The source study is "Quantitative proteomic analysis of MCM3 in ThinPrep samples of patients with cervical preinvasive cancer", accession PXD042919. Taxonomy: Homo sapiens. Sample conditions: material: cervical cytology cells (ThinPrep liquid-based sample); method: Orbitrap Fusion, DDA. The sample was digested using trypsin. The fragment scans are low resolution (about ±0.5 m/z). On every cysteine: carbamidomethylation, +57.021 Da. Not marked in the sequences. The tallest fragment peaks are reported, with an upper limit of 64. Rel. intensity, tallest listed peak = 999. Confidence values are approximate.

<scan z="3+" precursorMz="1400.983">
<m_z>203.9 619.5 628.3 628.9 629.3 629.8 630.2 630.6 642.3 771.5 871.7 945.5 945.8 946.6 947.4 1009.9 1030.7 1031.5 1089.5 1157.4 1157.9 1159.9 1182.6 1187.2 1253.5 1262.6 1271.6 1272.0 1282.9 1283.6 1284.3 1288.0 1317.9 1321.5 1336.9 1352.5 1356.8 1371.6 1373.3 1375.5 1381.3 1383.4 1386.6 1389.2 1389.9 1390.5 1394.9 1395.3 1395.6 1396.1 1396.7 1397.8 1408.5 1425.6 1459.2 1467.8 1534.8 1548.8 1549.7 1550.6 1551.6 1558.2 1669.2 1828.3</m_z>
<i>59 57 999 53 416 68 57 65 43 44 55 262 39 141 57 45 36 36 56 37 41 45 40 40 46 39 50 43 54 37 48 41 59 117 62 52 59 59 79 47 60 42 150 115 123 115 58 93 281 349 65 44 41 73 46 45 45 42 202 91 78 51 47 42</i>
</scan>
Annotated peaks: y17 2+ at 945.5, b11 at 1253.5, b12 at 1352.5, b26 2+ at 1321.5, p-H2O 3+ at 1395.3
Proposed sequence: EQDRAHQTGETVTGSGTQTQAGATQTVEQDSSHQTGRTSK 60%; else none of these 40%